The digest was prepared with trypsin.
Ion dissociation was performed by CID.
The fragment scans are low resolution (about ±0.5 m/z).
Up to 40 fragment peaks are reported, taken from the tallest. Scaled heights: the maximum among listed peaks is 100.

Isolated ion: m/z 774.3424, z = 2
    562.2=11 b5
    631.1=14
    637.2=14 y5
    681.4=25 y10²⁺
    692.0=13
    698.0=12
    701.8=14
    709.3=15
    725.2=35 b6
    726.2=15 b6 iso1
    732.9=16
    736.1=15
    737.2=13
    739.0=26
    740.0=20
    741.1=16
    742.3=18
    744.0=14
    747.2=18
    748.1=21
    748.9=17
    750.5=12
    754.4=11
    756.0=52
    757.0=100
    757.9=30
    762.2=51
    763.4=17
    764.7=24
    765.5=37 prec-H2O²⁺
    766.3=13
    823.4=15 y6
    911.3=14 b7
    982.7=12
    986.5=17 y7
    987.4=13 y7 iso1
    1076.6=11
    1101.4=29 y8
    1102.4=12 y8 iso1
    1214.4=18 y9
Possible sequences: {"DAFIDYWFNDNK": "confident, 99%"}
Modifications: none; Precursor mass error: -1.7 ppm; Backbone bonds with an ion: 6 of 11; Order not fixed by the main ion series: D1-A2, F8-K12